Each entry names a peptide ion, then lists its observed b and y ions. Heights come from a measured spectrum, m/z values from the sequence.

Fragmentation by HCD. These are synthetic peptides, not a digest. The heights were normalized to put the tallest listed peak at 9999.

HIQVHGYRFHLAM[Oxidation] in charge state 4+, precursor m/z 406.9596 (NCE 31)
(166.053,6625) y1
(237.090,1678) y2
(251.150,5458) b2
(308.172,1853) b5++
(331.179,602) b8+++
(336.682,322) b6++
(379.209,2998) b3
(380.202,1188) b9+++
(425.888,9999) b10+++
(463.583,1465) b11+++
(478.277,3628) b4
(487.262,201) b12+++
(496.265,1426) b8++
(505.747,212) y8++
(569.799,2688) b9++
(574.277,244) y9++
(615.336,224) b5
(638.328,9999) b10++
(1138.590,315) b9

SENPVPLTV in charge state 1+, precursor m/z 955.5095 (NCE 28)
(217.082,489) b2
(219.134,994) y2
(331.125,2114) b3
(332.218,177) y3
(428.178,2629) b4
(429.271,9999) y4
(527.246,2070) b5
(625.392,1427) y6
(737.383,485) b7
(739.435,188) y7
(838.430,423) b8

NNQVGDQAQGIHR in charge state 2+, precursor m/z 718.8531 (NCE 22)
(175.119,1645) y1
(229.093,648) b2
(312.178,2832) y2
(357.152,5854) b3
(456.220,4472) b4
(482.283,819) y4
(604.810,2549) y11++
(610.342,1766) y5
(628.269,1860) b6
(661.832,802) y12++
(681.379,895) y6
(809.438,2846) y7
(827.364,764) b8
(924.465,1986) y8
(981.486,9999) y9
(1080.554,5092) y10
(1125.528,803) b11
(1262.587,2114) b12

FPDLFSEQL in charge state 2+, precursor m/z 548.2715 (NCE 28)
(132.102,9999) y1
(260.160,2293) y2
(473.239,5742) b4
(620.308,4936) b5
(707.340,3127) b6
(836.383,3891) b7
(964.441,4267) b8

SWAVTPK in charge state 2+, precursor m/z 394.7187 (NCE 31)
(147.113,1299) y1
(244.166,8940) y2
(274.119,3598) b2
(345.156,471) b3
(345.213,2431) y3
(351.203,370) y6++
(444.282,805) y4
(515.319,9999) y5
(701.398,339) y6

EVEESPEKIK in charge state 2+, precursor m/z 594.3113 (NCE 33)
(147.113,3715) y1
(229.118,3086) b2
(260.197,1462) y2
(307.697,983) y5++
(351.213,426) y6++
(358.161,956) b3
(388.292,1748) y3
(415.735,248) y7++
(480.256,1413) y8++
(487.203,321) b4
(517.334,790) y4
(529.790,723) y9++
(614.387,7304) y5
(701.419,7372) y6
(830.462,4953) y7
(959.504,9999) y8
(1058.573,2289) y9

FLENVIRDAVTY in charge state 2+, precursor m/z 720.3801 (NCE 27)
(182.081,2761) y1
(261.160,2434) b2
(283.129,9511) y2
(382.197,270) y3
(390.202,710) b3
(436.753,138) b7++
(494.267,1889) b8++
(504.245,511) b4
(529.785,1891) b9++
(579.319,312) b10++
(603.314,933) b5
(629.843,1285) b11++
(716.398,140) b6
(724.362,1382) y6
(837.446,2971) y7
(872.499,598) b7
(936.515,842) y8
(987.526,809) b8
(1050.558,2273) y9
(1058.563,4384) b9
(1157.631,9999) b10
(1179.600,3567) y10
(1258.679,1203) b11
(1292.684,239) y11

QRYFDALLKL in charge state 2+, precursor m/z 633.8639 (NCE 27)
(132.102,83) y1
(260.197,3764) y2
(285.167,105) b2
(373.281,892) y3
(391.185,259) b6++
(447.727,564) b7++
(448.230,177) b3
(486.365,122) y4
(504.269,264) b8++
(557.402,951) y5
(568.317,369) b9++
(595.299,92) b4
(710.326,1673) b5
(781.363,1424) b6
(894.447,5082) b7
(982.561,98) y8
(1007.531,9999) b8
(1135.626,183) b9

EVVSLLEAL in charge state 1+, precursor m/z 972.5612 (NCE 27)
(132.102,533) y1
(203.139,800) y2
(229.118,4375) b2
(328.187,4570) b3
(332.182,1239) y3
(415.219,5400) b4
(445.266,1675) y4
(528.303,9999) b5
(558.350,797) y5
(641.387,9574) b6
(645.382,661) y6
(744.450,344) y7
(770.429,6401) b7
(841.467,3344) b8

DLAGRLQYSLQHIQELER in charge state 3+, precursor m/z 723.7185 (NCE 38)
(175.119,9037) y1
(229.118,3982) b2
(417.246,3264) y3
(462.749,1388) y7++
(546.288,2976) y4
(626.362,1079) b6
(674.347,9857) y5
(691.862,1651) b12++
(754.421,3056) b7
(787.431,9999) y6
(812.434,1359) b14++
(917.484,1554) b8
(924.490,7548) y7
(971.019,1542) y16++
(1004.516,3921) b9
(1052.548,2768) y8
(1117.600,3132) b10
(1165.632,997) y9
(1245.659,6659) b11

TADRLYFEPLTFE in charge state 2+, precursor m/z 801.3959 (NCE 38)
(148.060,2384) y1
(173.092,490) b2
(288.119,159) b3
(295.129,5727) y2
(360.687,205) b6++
(396.177,592) y3
(434.222,157) b7++
(444.220,1693) b4
(498.743,228) b8++
(509.261,103) y4
(547.269,339) b9++
(557.304,831) b5
(606.313,809) y5
(720.367,2358) b6
(867.436,2802) b7
(996.479,9999) b8
(1093.531,359) b9
(1206.615,1130) b10
(1307.663,503) b11
(1429.700,59) y11

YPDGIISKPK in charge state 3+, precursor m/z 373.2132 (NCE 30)
(147.113,889) y1
(230.150,124) y4++
(244.166,9999) y2
(261.123,261) b2
(286.692,276) y5++
(371.745,85) y7++
(372.261,1164) y3
(376.150,276) b3
(429.258,80) y8++
(433.172,1949) b4
(459.293,6298) y4
(477.785,1195) y9++
(486.263,316) b9++
(546.256,1056) b5
(572.377,4314) y5
(685.461,226) y6
(742.482,1618) y7
(857.509,2173) y8

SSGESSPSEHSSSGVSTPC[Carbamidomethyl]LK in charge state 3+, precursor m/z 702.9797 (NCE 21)
(147.113,348) y1
(175.071,3120) b2
(232.093,641) b3
(309.668,182) y5++
(361.135,3418) b4
(448.167,1049) b5
(517.280,1188) y4
(535.199,861) b6
(536.713,244) b11++
(580.229,399) b12++
(618.328,953) y5
(623.745,687) b13++
(630.306,376) y12++
(652.255,578) b14++
(694.827,1692) y13++
(701.789,2431) b15++
(705.360,4174) y6
(738.343,444) y14++
(745.305,496) b16++
(786.870,8002) y15++
(795.829,271) b17++
(804.428,366) y7
(830.386,5009) y16++
(861.450,748) y8
(873.902,9999) y17++
(938.423,1468) y18++
(948.482,624) y9
(966.934,7690) y19++
(1010.450,227) y20++
(1035.514,195) y10
(1303.503,256) b14

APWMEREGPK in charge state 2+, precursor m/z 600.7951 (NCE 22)
(147.113,1465) y1
(169.097,2300) b2
(244.166,1990) y2
(301.187,4206) y3
(430.230,3366) y4
(516.750,6708) y8++
(527.742,2842) b9++
(565.277,9999) y9++
(615.260,1542) b5
(715.373,1958) y6
(771.361,1299) b6
(846.414,3193) y7
(900.403,3698) b7
(1032.493,4880) y8